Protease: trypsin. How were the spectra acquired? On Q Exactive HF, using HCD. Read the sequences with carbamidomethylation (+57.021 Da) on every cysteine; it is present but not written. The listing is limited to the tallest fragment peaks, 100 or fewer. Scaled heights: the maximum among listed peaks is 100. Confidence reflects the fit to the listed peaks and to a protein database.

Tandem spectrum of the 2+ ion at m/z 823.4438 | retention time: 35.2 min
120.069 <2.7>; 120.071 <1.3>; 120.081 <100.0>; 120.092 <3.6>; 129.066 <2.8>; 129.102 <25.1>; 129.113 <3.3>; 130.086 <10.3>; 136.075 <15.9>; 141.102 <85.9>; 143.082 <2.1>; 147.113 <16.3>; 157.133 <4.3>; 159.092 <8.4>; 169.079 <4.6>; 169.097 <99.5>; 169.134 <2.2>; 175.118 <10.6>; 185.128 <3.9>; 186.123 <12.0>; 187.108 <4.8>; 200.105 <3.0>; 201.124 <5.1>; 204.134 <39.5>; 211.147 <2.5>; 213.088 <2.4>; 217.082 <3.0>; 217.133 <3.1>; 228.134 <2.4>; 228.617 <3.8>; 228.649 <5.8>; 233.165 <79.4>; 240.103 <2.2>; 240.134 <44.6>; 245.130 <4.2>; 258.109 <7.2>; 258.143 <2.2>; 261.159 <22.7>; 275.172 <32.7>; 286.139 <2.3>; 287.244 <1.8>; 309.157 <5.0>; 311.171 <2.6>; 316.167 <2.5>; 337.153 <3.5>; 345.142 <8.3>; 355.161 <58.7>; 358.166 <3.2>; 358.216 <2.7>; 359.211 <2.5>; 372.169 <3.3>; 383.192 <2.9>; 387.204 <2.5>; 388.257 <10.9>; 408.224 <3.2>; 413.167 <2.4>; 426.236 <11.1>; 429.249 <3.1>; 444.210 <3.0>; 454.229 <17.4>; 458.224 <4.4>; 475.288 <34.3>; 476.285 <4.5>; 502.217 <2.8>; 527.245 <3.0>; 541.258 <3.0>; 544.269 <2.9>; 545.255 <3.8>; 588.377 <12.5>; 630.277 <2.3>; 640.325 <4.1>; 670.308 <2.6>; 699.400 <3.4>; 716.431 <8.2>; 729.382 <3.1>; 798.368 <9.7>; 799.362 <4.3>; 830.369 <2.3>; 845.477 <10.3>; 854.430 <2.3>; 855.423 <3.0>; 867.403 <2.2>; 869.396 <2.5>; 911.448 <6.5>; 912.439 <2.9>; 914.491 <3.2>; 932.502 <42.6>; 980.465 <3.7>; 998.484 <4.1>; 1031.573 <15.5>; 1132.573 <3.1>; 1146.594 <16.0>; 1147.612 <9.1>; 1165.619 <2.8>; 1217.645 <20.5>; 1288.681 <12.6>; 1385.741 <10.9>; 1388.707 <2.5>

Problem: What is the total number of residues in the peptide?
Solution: Its length is 16 residues.

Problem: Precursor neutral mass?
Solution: Computed: 1644.873 Da. Method: (m/z − 1.00728) × 2.

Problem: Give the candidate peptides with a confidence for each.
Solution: LFPAADVSEQISLAGK (confidence 0.99)

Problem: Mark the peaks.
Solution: 120.081: imm(F), 169.097: internal-PA, 141.102: internal-PA-CO, 233.165: a2, 355.161: internal-PAAD, 240.134: internal-PAA, 932.502: y9, 204.134: y2, 475.288: y5, 275.172: y3, 129.102: y1-H2O, 261.159: b2, 1217.645: y12, 454.229: internal-PAADV, 147.113: y1, 1146.594: y11, 1031.573: y10, 1288.681: y13, 588.377: y6, 186.123: y2-H2O, 388.257: y4, 1385.741: y14, 130.086: y1-NH3, 845.477: y8, 345.142: internal-SEQ, 716.431: y7, 258.109: internal-EQ, 201.124: internal-IS, 187.108: y2-NH3, 458.224: internal-SEQI, 157.133: internal-LA-CO, 245.130: internal-FP, 185.128: internal-LA, 699.400: y7-NH3, 914.491: y9-H2O, 429.249: b4, 217.133: internal-FP-CO, 217.082: internal-SE, 444.210: internal-VSEQ, 912.439: b9-H2O, 129.066: internal-AG, 358.216: b3, 316.167: internal-FPA, 387.204: internal-FPAA, 286.139: internal-ADV, 258.143: y3-NH3, 143.082: internal-AA